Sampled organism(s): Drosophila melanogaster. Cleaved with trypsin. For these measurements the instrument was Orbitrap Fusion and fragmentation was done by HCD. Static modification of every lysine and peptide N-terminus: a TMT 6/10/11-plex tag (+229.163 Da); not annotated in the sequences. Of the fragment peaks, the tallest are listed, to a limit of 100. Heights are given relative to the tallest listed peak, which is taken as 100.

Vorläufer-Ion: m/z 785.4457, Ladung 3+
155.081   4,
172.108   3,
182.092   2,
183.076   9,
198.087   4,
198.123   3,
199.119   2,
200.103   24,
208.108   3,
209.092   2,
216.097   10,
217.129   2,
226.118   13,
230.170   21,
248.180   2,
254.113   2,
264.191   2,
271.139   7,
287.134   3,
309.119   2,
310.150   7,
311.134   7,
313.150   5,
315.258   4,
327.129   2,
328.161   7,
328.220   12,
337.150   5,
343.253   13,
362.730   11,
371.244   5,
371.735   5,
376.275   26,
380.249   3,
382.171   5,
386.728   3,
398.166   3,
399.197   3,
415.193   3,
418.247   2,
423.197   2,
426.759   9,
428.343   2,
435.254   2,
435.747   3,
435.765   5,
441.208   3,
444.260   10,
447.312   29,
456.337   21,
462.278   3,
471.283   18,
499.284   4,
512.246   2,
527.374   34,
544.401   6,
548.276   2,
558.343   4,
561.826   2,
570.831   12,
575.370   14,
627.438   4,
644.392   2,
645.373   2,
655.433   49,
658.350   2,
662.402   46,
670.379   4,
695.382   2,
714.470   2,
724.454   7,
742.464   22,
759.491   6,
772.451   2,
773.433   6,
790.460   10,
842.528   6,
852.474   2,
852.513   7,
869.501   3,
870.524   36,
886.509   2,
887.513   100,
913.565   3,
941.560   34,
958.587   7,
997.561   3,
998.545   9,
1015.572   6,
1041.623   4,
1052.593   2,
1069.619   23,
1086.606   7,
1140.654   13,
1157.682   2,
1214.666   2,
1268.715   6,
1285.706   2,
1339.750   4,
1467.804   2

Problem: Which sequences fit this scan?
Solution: LLAQSQAQAQAQPQSQAK (confidence 0.99)

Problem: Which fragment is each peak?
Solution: 172.108 = internal AQ-28; 198.087 = internal QS-18; 198.123 = internal QP-28; 200.103 = internal AQ; 216.097 = internal QS; 226.118 = internal QP; 230.170 = tag ion; 271.139 = internal AQA; 287.134 = internal AQS; 313.150 = internal PQS; 315.258 = a(1); 328.161 = internal QAQ; 343.253 = b(1); 376.275 = y(1); 386.728 = y(5)-18^2; 399.197 = internal QAQA; 415.193 = internal AQSQ; 428.343 = a(2); 435.254 = y(6)-18^2; 435.747 = y(6)-17^2; 441.208 = internal QPQS; 444.260 = y(6)^2; 447.312 = y(2); 456.337 = b(2); 499.284 = y(7)-18^2; 512.246 = internal PQSQA; 527.374 = b(3); 558.343 = y(3)-17; 575.370 = y(3); 627.438 = a(4); 644.392 = y(4)-18; 645.373 = y(4)-17; 655.433 = b(4); 662.402 = y(4); 714.470 = a(5); 724.454 = b(5)-18; 742.464 = b(5); 772.451 = y(5)-18; 773.433 = y(5)-17; 790.460 = y(5); 842.528 = a(6); 852.513 = b(6)-18; 869.501 = y(6)-18; 870.524 = b(6); 887.513 = y(6); 913.565 = a(7); 941.560 = b(7); 997.561 = y(7)-18; 998.545 = y(7)-17; 1015.572 = y(7); 1041.623 = a(8); 1052.593 = b(8)-17; 1069.619 = b(8); 1086.606 = y(8); 1140.654 = b(9); 1214.666 = y(9); 1268.715 = b(10); 1285.706 = y(10); 1339.750 = b(11); 1467.804 = b(12)

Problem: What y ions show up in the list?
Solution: y1, y2, y3, y4, y5, y6, y7, y8, y9 and y10.

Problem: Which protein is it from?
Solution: LD35289p (Dmel\CG8003, Q9VTB0), residues 373 to 390.

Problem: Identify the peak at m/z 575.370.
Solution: m/z 575.370 corresponds to y(3), i.e. the last 3 residues (QAK), charge 1+.

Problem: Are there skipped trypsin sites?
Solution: No, none.